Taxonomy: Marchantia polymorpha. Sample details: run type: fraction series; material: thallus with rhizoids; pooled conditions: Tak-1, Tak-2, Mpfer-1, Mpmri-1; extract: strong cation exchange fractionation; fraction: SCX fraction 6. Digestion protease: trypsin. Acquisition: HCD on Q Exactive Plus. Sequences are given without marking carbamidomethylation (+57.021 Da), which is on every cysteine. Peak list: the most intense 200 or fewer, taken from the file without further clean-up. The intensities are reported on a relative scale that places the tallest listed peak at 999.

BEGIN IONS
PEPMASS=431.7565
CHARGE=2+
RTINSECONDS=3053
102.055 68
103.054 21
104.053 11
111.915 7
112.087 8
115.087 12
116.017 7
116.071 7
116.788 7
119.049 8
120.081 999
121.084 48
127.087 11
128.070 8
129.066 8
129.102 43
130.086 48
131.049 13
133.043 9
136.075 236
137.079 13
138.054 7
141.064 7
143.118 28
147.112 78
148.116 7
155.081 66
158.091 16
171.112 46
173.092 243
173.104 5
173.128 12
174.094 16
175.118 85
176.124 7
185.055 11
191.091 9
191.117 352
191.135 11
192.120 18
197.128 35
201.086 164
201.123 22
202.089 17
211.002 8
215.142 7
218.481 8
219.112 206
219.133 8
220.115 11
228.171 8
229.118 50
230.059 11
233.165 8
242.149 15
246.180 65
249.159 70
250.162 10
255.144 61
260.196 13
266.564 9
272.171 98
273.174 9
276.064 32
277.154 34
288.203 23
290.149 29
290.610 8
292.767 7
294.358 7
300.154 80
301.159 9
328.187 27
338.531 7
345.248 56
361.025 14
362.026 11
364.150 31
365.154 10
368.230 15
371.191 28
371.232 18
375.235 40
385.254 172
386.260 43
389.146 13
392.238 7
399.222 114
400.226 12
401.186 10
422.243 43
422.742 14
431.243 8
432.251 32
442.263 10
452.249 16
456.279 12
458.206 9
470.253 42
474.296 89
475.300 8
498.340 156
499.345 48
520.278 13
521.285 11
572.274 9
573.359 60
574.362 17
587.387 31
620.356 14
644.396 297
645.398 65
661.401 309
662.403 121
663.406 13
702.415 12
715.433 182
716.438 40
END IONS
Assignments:
| m/z | ion |
|---|---|
| 147.112 | y1+ +K |
| 246.180 | y2+ +V |
| 345.248 | y3+ +V |
| 474.296 | y4+ +E |
| 573.359 | y5+ +V |
| 644.396 | y6+ +A |
| 715.433 | y7+ +A |
| 219.112 | b2+ +FA |
| 290.149 | b3+ +A |
| 129.102 | y1-H2O+ |
| 130.086 | y1-NH3+ |
| 228.171 | y2-H2O+ |
| 456.279 | y4-H2O+ |
| 191.117 | a2+ |
| 143.118 | internal-AV-CO |
| 171.112 | internal-AV |
| 201.123 | internal-VE-CO |
| 229.118 | internal-VE |
| 242.149 | internal-AAV |
| 300.154 | internal-AVE |
| 328.187 | internal-VEV |
| 371.191 | internal-AAVE |
| 399.222 | internal-AVEV |
| 102.055 | imm. E |
| 120.081 | imm. F |
| 121.084 | imm. F iso1 |
| 148.116 | y1+ iso1 |
| 192.120 | a2+ iso1 |
| 220.115 | b2+ iso1 |
| 301.159 | internal-AVE iso1 |
| 400.226 | internal-AVEV iso1 |
| 475.300 | y4+ iso1 |
| 574.362 | y5+ iso1 |
| 645.398 | y6+ iso1 |
| 716.438 | y7+ iso1 |
Best hit: FAAVEVVK
Match confidence: confident
Close rivals: none close
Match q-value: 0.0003 | Protein: Rhodanese domain-containing protein (AXG93_4295s1340, A0A176WAV0) | Location: 781-788 | Precursor neutral mass: 861.498 Da | Residues whose order the peaks leave open: none